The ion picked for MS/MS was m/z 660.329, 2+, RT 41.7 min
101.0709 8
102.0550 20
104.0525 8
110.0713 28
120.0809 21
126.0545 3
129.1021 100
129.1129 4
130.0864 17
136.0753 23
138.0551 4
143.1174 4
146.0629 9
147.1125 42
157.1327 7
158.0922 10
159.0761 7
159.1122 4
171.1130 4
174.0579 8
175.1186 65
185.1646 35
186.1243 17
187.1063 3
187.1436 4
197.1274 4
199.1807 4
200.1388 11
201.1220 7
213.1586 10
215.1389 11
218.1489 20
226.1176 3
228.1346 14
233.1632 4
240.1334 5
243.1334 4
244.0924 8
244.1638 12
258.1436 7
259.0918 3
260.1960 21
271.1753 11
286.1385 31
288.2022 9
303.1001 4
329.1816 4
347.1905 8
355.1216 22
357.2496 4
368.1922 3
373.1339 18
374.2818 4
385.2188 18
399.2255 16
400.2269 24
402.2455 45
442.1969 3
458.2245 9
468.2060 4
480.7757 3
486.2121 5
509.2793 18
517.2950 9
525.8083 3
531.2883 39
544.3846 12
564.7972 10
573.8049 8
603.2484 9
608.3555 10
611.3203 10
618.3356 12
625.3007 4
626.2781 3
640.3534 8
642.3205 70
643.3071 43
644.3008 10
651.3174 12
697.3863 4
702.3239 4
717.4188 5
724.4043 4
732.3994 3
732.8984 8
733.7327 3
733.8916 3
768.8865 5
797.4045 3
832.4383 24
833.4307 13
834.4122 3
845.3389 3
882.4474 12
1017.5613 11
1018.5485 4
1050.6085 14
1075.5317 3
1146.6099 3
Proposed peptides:
1. [+42.0106]-MEGKDVTGIEAK (99%)
Modifications: acetylation on the N-terminus; Elemental formula: C55H94N14O21S; Calculated monoisotopic mass: 1318.6439 Da; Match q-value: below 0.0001; From protein: Immunoglobulin-binding protein 1 (100123895, A0A7M7G8Z2); Residues: 1-12; Taxon: Nasonia vitripennis; Precursor neutral mass: 1318.643 Da
Fragment matches:
imm. E: 102.0550
imm. M: 104.0525
y1-H2O: 129.1021
y1-NH3: 130.0864
a1: 146.0629
y1: 147.1125
b1: 174.0579
y2-H2O: 200.1388
y2-NH3: 201.1220
y2: 218.1489
internal-VTG-H2O: 240.1334
internal-VTG: 258.1436
b2: 303.1001
y3-H2O: 329.1816
y3: 347.1905
y9++: 480.7757
y10++: 509.2793
y5: 517.2950
y11-H2O++: 564.7972
y11++: 573.8049
b5: 603.2484
y6: 618.3356
prec-H2O++: 651.3174
b6: 702.3239
y7: 717.4188
y8: 832.4383
y10: 1017.5613
y11: 1146.6099

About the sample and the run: Source species: Nasonia vitripennis. Cleaved with trypsin. Analysis was carried out on Q Exactive HF.